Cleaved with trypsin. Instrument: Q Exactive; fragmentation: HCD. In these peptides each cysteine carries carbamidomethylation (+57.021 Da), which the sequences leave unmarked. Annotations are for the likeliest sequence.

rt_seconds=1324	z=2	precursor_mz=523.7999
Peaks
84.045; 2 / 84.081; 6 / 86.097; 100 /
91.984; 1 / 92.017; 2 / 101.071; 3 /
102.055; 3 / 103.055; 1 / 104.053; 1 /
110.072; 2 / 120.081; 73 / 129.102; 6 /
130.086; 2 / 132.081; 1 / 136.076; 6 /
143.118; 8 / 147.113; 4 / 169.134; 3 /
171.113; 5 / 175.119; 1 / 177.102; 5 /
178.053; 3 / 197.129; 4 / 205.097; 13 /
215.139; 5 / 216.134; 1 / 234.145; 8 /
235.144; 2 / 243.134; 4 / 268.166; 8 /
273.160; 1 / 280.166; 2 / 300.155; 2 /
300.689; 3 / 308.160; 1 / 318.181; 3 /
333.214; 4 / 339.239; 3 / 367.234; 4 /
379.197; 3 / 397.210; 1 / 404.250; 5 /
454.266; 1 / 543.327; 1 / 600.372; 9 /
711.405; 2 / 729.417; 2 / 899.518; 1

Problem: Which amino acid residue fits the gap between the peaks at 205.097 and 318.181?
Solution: Delta = 113.084; match: leucine or isoleucine (L/I) (residue mass 113.084).

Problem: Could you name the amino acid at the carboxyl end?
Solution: Lysine, i.e. K.

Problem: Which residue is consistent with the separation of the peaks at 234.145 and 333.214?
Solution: The residue mass of valine (V) is 99.068, which matches the gap of 99.069.

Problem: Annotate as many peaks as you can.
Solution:
m/z 84.045: imm(E-H2O)
m/z 84.081: imm(K-NH3)
m/z 86.097: imm(L/I)
m/z 102.055: imm(E)
m/z 120.081: imm(F)
m/z 129.102: y1-H2O
m/z 130.086: y1-NH3
m/z 143.118: internal GI-CO
m/z 147.113: y1
m/z 169.134: internal PV-CO
m/z 171.113: internal GI
m/z 177.102: a2
m/z 197.129: internal PV
m/z 205.097: b2
m/z 215.139: internal IE-CO
m/z 216.134: y2-H2O
m/z 234.145: y2
m/z 243.134: internal IE
m/z 268.166: internal PVA
m/z 300.155: internal GIE
m/z 300.689: y6 2+
m/z 318.181: b3
m/z 333.214: y3
m/z 367.234: internal PVAV
m/z 397.210: internal GIEP
m/z 404.250: y4
m/z 454.266: internal PVAVS
m/z 600.372: y6
m/z 711.405: y7-H2O
m/z 729.417: y7
m/z 899.518: y9

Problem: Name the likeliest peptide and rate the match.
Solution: FGIEPVAVSK (confidence 0.99)

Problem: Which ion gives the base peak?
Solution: The peak at m/z 86.097 is the ion imm(L/I), which here means the immonium ion of leucine or isoleucine.

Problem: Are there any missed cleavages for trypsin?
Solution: It has none.

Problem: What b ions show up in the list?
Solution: b2 and b3.